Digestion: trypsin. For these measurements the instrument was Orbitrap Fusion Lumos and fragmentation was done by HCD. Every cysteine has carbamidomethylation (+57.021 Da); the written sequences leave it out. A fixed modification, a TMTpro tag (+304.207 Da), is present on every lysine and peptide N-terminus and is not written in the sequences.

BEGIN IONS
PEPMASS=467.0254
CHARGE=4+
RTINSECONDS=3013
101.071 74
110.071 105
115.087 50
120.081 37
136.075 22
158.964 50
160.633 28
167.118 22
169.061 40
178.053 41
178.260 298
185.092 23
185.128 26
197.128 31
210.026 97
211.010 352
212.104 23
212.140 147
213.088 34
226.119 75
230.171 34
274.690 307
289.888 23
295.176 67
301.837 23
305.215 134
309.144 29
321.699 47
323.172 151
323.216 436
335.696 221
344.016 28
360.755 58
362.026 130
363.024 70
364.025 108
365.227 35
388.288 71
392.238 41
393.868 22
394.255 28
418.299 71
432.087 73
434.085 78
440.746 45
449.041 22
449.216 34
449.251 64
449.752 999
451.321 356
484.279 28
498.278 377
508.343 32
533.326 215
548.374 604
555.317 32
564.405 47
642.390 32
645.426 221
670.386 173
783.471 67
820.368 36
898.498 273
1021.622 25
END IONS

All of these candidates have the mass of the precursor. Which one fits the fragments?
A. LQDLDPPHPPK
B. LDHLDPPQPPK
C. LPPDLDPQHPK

Final answer: B, LDHLDPPQPPK. The b and y ion matches total 6 for A, 14 for B and 4 for C.

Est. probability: 0.99
Assignments:
451.321 y1+
548.374 y2+
274.690 y2++
645.426 y3+
323.216 y3++
418.299 b1+
533.326 b2+
670.386 b3+
335.696 b3++
783.471 b4+
392.238 b4++
898.498 b5+
449.752 b5++
498.278 b6++
440.746 b5-H2O++
642.390 a3+
185.092 internal DP-CO
213.088 internal DP
226.119 internal PQ
323.172 internal PPQ
101.071 Q immonium
110.071 H immonium
305.215 intact tag